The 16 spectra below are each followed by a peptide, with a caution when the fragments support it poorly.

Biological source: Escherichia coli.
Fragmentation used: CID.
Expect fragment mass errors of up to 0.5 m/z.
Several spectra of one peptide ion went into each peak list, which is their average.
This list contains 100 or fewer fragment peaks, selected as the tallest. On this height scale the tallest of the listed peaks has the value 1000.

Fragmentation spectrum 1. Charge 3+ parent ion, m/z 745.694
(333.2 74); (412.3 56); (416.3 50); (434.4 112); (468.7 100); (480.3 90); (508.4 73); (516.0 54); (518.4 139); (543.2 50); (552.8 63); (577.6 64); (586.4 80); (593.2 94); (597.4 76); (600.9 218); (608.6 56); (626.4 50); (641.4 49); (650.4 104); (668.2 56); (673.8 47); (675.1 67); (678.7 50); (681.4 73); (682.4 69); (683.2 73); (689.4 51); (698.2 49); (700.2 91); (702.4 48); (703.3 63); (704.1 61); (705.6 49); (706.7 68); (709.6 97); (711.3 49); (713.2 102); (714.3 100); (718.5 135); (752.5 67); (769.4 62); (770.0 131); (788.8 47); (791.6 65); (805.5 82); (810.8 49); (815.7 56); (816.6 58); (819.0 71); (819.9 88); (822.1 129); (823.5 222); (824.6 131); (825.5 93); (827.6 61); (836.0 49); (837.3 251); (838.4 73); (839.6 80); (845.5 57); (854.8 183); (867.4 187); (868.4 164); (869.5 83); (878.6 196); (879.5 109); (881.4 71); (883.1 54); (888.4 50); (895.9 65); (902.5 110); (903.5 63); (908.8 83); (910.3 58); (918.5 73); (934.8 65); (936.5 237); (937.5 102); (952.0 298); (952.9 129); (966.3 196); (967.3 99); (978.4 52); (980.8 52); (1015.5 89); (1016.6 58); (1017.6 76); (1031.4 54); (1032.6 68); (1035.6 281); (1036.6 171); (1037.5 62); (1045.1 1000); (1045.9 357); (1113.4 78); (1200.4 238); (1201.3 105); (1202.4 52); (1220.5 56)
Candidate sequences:
* HPAVIYAALVSM(ox)EDELM(ox)GEK | 0.99
Organism: Escherichia coli
Peak identities: b19(2+) (1045.1), b17(2+) (952.0), b10 (1035.6), y7 (837.3), y10 (1200.4), b9 (936.5), b8 (823.5), y10(2+) (600.9), b16(2+) (878.6), y8 (966.3), b10 iso1 (1036.6), b10(2+) or b5 (518.4), b8 iso1 (824.6), b15(2+) (822.1), y10 iso1 (1201.3), y11(2+) (650.4), b9 iso1 (937.5), b9(2+) (468.7), y8 iso1 (967.3), y5 (593.2), y4 (480.3), b8-18 (805.5), y9 (1113.4), b10-18 (1017.6), y3 (333.2), y7 iso1 (838.4), b6 (681.4), b9-18 (918.5), b7 (752.5)

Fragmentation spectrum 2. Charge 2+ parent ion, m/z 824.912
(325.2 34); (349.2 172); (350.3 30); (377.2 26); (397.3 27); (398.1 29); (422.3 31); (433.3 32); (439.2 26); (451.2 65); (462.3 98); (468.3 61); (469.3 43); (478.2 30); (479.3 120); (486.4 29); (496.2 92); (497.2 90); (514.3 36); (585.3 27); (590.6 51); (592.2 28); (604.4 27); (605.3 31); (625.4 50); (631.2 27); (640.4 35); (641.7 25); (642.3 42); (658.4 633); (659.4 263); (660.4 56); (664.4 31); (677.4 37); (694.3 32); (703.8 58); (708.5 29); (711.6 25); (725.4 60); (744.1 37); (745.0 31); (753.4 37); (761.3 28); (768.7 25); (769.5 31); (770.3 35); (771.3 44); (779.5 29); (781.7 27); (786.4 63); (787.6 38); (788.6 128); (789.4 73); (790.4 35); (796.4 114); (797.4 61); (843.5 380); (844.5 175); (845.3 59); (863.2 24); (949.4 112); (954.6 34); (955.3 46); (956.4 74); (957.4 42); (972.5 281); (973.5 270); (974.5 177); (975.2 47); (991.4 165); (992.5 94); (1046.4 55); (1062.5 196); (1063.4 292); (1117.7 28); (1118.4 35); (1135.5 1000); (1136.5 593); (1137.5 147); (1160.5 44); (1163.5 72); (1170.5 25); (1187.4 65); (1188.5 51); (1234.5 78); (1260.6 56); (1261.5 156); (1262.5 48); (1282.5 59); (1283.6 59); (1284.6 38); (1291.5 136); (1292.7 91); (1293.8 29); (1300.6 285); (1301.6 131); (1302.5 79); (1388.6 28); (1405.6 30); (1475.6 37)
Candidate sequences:
* GSVNGVYEGQPVISDK | 0.99
Organism: Escherichia coli
Peak identities: y10 (1135.5), y6 (658.4), y10 iso1 (1136.5), y8 (843.5), b13 (1300.6), y9 (972.5), y8 iso1 (844.5), y3 (349.2), b10 (991.4), b13 iso1 (1301.6), y15(2+) (796.4), y4 (462.3), b10 iso1 (992.5), b6-18 (496.2), y7 (786.4), y7 iso1 (787.6), b7 (677.4), b6 (514.3), y6-18 (640.4), y7-17 (769.5), y3 iso1 (350.3), y13 (1405.6), b5-17 (398.1), b12-17 (1170.5)

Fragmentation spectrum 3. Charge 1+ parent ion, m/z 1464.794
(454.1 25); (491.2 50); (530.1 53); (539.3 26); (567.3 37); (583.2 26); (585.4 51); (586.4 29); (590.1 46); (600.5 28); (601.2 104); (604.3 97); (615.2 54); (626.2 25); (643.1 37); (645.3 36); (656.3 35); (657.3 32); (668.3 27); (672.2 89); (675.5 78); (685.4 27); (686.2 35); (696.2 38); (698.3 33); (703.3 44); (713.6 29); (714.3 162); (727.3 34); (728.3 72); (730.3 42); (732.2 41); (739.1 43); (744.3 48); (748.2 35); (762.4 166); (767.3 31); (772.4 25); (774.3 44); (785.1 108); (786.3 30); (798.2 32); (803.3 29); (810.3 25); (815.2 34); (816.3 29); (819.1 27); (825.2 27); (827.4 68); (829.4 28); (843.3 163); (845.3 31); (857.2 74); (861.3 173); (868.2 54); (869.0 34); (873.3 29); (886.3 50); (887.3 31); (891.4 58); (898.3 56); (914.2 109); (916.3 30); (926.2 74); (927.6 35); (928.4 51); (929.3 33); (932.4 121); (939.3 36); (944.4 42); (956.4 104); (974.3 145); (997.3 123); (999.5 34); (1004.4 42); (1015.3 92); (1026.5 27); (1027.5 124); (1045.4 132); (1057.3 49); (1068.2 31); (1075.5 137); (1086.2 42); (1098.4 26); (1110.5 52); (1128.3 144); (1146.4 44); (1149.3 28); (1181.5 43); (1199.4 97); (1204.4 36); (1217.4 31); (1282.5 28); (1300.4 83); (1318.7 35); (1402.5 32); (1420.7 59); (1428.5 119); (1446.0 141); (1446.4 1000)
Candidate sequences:
* IFEALESALATATK | 0.99
Organism: Escherichia coli
Peak identities: precursor-18 (1446.4), b8 (861.3), y8 or a7 (762.4), b8-18 (843.3), b9 (974.3), y11 (1075.5), b10 (1045.4), b10-18 (1027.5), b9-18 (956.4), y6 (604.3), b12-18 (1199.4), b13-18 (1300.4)

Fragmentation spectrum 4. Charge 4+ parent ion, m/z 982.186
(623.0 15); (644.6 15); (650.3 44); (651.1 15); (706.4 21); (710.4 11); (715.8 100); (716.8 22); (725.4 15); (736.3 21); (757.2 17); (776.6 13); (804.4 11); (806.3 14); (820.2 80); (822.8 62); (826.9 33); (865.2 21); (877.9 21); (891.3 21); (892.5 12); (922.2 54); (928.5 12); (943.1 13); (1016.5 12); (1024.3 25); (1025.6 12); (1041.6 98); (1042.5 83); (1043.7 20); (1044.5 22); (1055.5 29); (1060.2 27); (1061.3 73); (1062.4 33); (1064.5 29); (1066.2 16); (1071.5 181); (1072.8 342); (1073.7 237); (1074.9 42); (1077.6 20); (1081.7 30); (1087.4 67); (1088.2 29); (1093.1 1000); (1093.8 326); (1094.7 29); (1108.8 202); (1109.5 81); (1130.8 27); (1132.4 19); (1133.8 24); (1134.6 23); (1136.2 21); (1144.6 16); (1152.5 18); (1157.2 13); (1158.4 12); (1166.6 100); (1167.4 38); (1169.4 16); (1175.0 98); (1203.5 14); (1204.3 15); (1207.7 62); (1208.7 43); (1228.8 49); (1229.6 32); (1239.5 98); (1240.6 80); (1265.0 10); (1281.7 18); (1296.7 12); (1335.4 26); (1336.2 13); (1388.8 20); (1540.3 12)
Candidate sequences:
* LEYDEPGSSGDANIM(ox)DAPEM(ox)QPHEGAAGTLEQHLQR | 0.90
Organism: Escherichia coli
Peak identities: y31(3+) (1093.1), y19(2+) (1072.8), y20(2+) (1108.8), y19(3+) (715.8), y29(3+) (1041.6), y22(2+) (1239.5), b5 (650.3), y9 (1081.7), b13 (1335.4), b8 (891.3)

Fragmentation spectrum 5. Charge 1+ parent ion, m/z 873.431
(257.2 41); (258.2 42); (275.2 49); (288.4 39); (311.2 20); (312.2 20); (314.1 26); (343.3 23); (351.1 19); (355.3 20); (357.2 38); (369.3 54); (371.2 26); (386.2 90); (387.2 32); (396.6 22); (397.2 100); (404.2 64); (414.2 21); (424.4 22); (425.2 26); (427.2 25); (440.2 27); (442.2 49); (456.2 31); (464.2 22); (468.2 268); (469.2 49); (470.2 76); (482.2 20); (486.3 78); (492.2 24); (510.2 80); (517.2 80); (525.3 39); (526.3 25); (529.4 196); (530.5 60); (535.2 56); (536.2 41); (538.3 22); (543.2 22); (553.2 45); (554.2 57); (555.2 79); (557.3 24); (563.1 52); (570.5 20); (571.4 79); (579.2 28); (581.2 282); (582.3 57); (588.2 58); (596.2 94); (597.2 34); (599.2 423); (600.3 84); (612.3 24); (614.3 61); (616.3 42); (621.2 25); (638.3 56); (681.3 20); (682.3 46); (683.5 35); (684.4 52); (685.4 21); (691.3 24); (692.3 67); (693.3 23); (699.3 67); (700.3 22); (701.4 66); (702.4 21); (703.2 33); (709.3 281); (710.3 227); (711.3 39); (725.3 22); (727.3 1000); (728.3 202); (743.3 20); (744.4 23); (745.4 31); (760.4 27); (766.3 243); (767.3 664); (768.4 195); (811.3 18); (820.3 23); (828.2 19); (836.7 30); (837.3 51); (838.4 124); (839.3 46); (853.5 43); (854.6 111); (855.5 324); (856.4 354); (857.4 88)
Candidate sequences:
* IGDALEQQ | 0.99
Organism: Escherichia coli
Peak identities: b7 (727.3), b6 (599.2), precursor-17 (856.4), precursor-18 (855.5), b6-18 (581.2), b7-18 (709.3), b7 iso1 (728.3), y3-18 (386.2), b6 iso1 (600.3), b6-18 iso1 (582.3), y3-18 iso1 (387.2)

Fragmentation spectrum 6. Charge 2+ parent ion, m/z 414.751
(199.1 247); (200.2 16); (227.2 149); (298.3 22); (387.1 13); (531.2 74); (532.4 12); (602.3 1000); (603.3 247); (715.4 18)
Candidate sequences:
* LIADQLR | 0.98
Organism: Escherichia coli
Peak identities: y5 (602.3), a2 (199.1), y5 iso1 (603.3), b2 (227.2), y4 (531.2), b3 (298.3), y6 (715.4)

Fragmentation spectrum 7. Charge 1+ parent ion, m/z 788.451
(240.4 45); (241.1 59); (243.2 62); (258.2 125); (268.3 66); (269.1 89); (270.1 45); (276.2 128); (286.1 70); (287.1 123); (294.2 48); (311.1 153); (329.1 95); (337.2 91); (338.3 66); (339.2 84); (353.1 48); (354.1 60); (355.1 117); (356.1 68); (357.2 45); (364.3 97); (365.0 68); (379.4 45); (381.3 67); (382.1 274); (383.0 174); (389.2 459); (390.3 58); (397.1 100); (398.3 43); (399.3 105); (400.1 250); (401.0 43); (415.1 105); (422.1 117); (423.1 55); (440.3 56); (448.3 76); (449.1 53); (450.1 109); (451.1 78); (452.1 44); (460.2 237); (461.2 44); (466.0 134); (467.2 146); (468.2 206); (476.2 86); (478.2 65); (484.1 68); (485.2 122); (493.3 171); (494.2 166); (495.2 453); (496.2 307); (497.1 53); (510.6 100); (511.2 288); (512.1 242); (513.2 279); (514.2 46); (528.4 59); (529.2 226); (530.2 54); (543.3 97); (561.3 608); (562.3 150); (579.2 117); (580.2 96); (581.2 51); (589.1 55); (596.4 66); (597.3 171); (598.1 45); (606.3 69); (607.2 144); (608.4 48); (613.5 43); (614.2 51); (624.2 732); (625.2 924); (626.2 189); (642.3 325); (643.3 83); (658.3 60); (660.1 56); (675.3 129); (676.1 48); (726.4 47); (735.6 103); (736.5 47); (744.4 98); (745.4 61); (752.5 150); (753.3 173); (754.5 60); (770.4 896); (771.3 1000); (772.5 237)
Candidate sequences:
* LNTALEK | 0.99
Organism: Escherichia coli
Peak identities: precursor-18 (770.4), b6-18 (624.2), y5 (561.3), y3 (389.2), b5-18 (495.2), b6 (642.3), b5 (513.2), b4-18 (382.1), b4 (400.1), y4 (460.2), y5 iso1 (562.3), y6 (675.3), y2 (276.2), y5-18 (543.3), b3 (329.1), b6 iso1 (643.3), y3 iso1 (390.3), b5 iso1 (514.2), y4 iso1 (461.2), b4 iso1 (401.0)

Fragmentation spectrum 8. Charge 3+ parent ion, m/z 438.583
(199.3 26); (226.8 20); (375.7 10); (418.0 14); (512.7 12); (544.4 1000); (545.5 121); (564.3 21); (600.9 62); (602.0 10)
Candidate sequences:
* LIGRPNVIEM(ox)R | 0.90
Organism: Escherichia coli
Peak identities: y9(2+) (544.4), y10(2+) (600.9), a2 (199.3), y4 (564.3)

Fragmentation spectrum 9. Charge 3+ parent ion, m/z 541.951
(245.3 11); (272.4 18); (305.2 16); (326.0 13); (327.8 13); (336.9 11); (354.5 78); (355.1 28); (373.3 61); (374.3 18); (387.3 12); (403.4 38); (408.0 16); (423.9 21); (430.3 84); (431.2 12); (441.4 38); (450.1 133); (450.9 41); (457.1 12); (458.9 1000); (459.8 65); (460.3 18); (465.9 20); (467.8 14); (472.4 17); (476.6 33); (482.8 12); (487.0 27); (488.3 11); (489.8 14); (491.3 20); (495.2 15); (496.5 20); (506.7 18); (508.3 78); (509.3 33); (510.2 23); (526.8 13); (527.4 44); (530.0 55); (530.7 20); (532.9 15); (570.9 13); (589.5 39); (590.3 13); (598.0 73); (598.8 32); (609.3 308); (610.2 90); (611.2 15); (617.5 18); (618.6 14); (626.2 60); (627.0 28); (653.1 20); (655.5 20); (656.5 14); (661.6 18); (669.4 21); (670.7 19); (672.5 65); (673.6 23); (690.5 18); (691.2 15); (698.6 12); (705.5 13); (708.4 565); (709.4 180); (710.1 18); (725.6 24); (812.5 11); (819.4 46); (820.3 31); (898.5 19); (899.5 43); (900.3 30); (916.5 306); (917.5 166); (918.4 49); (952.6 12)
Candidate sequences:
* HFPLNVPFQNGPTR | 0.99
Organism: Escherichia coli
Peak identities: y8(2+) (458.9), b6 (708.4), b5 (609.3), y8 (916.5), b6 iso1 (709.4), y8 iso1 (917.5), y8-18(2+) or y8-17(2+) (450.1), b5 iso1 (610.2), y4 (430.3), y9(2+) (508.3), b10(2+) (598.0), y6 (672.5), y3 (373.3), y7 (819.4), y8-17 (899.5), b7(2+) (403.4), b13(2+) (725.6), y6 iso1 (673.6), y3 iso1 (374.3), y4 iso1 (431.2)

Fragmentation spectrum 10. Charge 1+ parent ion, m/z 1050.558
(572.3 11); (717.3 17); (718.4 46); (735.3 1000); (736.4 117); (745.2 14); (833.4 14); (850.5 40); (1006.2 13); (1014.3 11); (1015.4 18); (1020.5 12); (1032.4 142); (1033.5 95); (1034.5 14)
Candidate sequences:
* LSDYGVQLR | 0.90
Organism: Escherichia coli
Peak identities: y6 or a7 (735.3), precursor-18 (1032.4), y7 (850.5)

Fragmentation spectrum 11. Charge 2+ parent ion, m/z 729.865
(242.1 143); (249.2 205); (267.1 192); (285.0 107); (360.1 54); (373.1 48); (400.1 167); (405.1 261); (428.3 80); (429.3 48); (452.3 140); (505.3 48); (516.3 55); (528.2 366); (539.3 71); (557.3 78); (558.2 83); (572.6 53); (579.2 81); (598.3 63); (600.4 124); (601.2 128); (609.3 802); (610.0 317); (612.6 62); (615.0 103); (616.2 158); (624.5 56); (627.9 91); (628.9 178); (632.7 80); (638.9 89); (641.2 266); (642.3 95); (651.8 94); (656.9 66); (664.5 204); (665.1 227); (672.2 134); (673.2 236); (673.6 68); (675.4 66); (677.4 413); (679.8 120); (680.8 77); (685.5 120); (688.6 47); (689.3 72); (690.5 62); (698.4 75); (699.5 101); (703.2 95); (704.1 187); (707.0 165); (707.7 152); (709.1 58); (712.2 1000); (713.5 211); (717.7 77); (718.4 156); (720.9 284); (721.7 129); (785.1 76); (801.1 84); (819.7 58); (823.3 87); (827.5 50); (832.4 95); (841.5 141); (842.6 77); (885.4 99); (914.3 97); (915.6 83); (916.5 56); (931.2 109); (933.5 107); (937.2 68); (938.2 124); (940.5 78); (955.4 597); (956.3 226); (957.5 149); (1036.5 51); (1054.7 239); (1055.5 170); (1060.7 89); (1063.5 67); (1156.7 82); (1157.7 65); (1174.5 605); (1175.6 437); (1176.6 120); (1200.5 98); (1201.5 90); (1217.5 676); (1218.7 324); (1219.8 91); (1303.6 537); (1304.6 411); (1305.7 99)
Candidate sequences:
* LQYVNEALKDEH | 0.99
Organism: Escherichia coli
Peak identities: y6 (712.2), y10(2+) (609.3), y10 (1217.5), b10 (1174.5), y8 (955.4), b11 (1303.6), b10 iso1 (1175.6), b11 iso1 (1304.6), y4 (528.2), y10 iso1 (1218.7), precursor-18(2+) (720.9), y5 (641.2), b3 (405.1), y8 iso1 (956.3), y3 (400.1), b2 (242.1), b5-17 (601.2), y2 (285.0), y10-17 (1200.5), b8-17 (914.3), y5 iso1 (642.3), y10-17 iso1 (1201.5), y7-18 (823.3), y9-18 (1036.5)

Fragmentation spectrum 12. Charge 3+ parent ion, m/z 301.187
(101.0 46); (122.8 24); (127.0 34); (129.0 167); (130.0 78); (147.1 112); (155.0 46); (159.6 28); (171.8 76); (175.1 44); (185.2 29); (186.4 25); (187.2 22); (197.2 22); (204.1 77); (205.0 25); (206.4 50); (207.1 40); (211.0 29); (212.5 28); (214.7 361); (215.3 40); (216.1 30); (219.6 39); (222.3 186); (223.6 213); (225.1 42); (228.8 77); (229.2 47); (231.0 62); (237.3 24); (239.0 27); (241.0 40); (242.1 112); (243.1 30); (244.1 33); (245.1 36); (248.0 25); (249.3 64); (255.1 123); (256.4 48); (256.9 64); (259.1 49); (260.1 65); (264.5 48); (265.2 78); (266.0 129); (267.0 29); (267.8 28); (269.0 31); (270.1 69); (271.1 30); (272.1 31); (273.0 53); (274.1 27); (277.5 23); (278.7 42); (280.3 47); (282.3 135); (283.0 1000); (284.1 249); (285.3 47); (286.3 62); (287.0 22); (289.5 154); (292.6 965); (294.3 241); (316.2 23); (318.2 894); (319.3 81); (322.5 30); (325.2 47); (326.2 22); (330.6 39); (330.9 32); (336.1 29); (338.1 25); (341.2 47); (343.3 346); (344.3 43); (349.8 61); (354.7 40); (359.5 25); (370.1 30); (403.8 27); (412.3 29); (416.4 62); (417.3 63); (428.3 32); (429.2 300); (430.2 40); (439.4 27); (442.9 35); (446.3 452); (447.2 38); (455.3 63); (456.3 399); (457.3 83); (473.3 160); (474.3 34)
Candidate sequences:
* KITLQNGK | 0.99
Organism: Escherichia coli
Peak identities: b5(2+) (292.6), y3 (318.2), y4 (446.3), b4 (456.3), b3 (343.3), y4-17 (429.2), y4(2+) (223.6), y1-18 (129.0), y1 (147.1), b2 (242.1), b4 iso1 (457.3), y2 (204.1), y4-17 iso1 (430.2), y4 iso1 (447.2)

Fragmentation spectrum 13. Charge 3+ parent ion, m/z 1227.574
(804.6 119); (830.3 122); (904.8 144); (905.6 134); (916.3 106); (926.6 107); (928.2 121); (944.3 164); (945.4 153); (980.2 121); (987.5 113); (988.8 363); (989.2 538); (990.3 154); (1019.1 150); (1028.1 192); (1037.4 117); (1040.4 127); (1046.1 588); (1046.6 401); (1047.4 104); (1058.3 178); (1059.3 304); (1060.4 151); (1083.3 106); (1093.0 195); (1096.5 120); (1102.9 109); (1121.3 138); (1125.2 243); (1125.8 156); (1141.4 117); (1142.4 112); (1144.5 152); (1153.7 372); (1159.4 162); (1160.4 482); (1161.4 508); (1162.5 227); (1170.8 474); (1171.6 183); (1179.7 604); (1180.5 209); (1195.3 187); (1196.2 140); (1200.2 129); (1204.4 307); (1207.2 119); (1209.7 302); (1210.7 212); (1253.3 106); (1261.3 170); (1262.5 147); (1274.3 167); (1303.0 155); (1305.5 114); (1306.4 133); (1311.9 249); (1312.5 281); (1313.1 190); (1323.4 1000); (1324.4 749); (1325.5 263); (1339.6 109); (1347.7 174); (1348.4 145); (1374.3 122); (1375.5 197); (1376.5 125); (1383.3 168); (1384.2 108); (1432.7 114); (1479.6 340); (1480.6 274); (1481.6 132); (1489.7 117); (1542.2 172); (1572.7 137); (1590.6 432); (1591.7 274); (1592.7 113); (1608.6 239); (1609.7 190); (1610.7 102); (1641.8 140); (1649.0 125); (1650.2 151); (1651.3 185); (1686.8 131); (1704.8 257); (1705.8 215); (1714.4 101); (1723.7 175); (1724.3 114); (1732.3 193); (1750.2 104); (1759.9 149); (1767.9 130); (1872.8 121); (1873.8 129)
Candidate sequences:
* LTGITLSTEAATDTGGTNPASIEGVYTDNGNDYYAK | 0.99
Organism: Escherichia coli
Peak identities: y11 (1323.4), y11 iso1 (1324.4), b25(2+) (1179.7), y19(2+) (1046.1), y18(2+) (989.2), y10 (1160.4), b25-18(2+) (1170.8), b17 or y14-18 (1590.6), y22(2+) (1153.7), y13 (1479.6), y23(2+) (1204.4), y9 (1059.3), y25(2+) (1312.5), y13 iso1 (1480.6), b18 (1704.8), y21(2+) (1125.2), y14 (1608.6), b18 iso1 (1705.8), b34(2+) (1732.3), y14 iso1 (1609.7), y26(2+) (1347.7), b26(2+) or y24(2+) (1261.3), y27(2+) (1383.3), y8 (944.3), y9 iso1 (1060.4), b17-18 (1572.7), y11-17 (1306.4), b35(2+) (1767.9), b20 iso1 (1873.8), y7 (830.3), b20 (1872.8), y20(2+) (1096.5), b16 (1489.7), y11-18 (1305.5), b15 (1432.7), b10 (987.5)

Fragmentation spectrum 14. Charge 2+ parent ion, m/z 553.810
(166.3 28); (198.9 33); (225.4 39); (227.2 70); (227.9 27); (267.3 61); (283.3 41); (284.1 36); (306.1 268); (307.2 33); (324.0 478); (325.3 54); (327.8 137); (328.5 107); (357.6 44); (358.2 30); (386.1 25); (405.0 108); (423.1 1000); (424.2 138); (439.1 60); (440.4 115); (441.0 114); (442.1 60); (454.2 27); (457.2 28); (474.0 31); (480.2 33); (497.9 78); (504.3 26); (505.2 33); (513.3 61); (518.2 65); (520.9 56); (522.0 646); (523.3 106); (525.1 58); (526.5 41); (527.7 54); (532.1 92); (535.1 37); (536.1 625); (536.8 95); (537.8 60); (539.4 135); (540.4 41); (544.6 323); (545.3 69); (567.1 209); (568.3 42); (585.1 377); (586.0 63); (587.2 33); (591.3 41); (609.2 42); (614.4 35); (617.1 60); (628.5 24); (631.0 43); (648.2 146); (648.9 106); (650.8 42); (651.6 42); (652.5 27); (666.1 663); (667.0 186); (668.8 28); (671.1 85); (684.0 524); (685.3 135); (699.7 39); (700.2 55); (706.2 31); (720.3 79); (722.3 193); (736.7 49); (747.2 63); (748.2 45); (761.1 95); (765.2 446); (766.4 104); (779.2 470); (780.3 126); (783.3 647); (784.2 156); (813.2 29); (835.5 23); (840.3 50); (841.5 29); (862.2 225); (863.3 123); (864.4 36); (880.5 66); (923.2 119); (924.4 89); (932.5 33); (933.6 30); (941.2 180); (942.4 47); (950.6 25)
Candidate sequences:
* IITIGSVVGTM(ox) | 0.99
Organism: Escherichia coli
Peak identities: y4 or b4-18 (423.1), y7 (666.1), b8 (783.3), y5 (522.0), b7 (684.0), y3 (324.0), y8 (779.2), b8-18 (765.2), b6 (585.1), precursor-18(2+) (544.6), y9-18 (862.2), b6-18 (567.1), y7 iso1 (667.0), b10 (941.2), b8 iso1 (784.2), b3 (327.8), y8 iso1 (780.3), y9-18 iso1 (863.3), b10-18 (923.2), b4 (441.0), y4-18 (405.0), y8-18 (761.1), b6 iso1 (586.0), b9 (840.3), y6 (609.2), a2 (198.9), b5-18 (480.2)

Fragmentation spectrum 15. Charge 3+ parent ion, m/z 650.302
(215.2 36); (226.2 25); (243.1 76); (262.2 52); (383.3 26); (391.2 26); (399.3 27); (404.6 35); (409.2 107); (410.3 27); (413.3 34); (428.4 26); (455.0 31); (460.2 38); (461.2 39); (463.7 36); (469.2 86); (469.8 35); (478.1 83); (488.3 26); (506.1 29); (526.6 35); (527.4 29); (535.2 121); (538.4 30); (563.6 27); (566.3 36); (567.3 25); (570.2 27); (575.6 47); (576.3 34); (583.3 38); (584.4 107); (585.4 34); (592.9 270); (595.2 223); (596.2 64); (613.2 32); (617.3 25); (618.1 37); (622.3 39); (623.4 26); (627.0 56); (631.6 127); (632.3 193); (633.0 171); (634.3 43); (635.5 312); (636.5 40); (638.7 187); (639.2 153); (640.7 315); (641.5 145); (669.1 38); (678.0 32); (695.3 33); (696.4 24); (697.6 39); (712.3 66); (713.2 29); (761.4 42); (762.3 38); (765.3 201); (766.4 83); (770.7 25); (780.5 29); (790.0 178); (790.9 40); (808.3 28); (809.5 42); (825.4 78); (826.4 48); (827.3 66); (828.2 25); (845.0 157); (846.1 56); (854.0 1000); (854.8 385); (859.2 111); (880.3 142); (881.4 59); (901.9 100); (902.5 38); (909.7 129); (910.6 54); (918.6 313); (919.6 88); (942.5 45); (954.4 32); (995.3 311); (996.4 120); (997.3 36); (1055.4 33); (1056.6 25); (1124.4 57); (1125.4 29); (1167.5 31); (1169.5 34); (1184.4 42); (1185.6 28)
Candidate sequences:
* IEKGPNWEDDLGGEFDK | 0.99
Organism: Escherichia coli
Peak identities: y15(2+) (854.0), b11-18(2+) or b11-17(2+) (640.7), y16(2+) (918.6), y9 (995.3), b10(2+) (592.9), y5 (595.2), y7 (765.3), y14(2+) (790.0), b6 (639.2), y8 (880.3), b9(2+) (535.2), y9 iso1 (996.4), y3 (409.2), b16(2+) (901.9), b8-17(2+) or b8-18(2+) (469.2), b8(2+) (478.1), y7 iso1 (766.4), b7 (825.4), b2 (243.1), y5 iso1 (596.2), y8 iso1 (881.4), y10 (1124.4), b7 iso1 (826.4), y13(2+) (761.4), b10 (1184.4), b8 (954.4), y10 iso1 (1125.4), b10 iso1 (1185.6), b7-17 (808.3), y3 iso1 (410.3)

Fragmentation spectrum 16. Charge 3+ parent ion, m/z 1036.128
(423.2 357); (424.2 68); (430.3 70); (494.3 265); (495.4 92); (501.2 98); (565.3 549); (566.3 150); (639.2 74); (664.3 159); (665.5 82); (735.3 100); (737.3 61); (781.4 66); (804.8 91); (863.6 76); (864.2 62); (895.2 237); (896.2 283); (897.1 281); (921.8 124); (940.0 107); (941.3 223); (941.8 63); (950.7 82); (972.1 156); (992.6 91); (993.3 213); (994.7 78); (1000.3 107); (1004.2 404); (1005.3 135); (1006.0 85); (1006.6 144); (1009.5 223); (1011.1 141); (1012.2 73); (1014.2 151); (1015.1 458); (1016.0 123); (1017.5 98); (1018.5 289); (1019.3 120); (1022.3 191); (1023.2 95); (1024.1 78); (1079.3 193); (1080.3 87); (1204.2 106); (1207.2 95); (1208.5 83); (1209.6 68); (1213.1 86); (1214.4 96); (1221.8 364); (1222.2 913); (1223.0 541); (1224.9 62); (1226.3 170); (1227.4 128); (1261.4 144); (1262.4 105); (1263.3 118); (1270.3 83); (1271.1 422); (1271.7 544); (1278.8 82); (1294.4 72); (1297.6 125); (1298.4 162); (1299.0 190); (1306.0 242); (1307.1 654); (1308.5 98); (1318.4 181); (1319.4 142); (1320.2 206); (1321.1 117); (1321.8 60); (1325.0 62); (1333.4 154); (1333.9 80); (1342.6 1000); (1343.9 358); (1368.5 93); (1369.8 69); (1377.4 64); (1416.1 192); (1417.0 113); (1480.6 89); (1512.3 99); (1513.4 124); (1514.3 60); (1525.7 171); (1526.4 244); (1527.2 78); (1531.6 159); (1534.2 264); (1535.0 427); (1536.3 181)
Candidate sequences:
* MGTM(ox)DPTFNPVITDDSAAFSEQAVAAM(ox)EK | 0.60
* M(ox)GTMDPTFNPVITDDSAAFSEQAVAAM(ox)EK | 0.35
Positional isomers that this scan does not fully resolve.
Organism: Escherichia coli
Peak identities (best match): b26(2+) (1342.6), b23(2+) (1222.2), b25(2+) (1307.1), y5 (565.3), b24(2+) (1271.7), y3 (423.2), y4 (494.3), b9-18 (993.3), b27(2+) (1416.1), y6 (664.3), y5 iso1 (566.3), y12 (1297.6), y19(2+) (1000.3), y7 (735.3), y13 (1368.5), y4 iso1 (495.4), y9 (992.6), b28(2+) (1480.6), y18(2+) (950.7), y8 (863.6), y3 iso1 (424.2)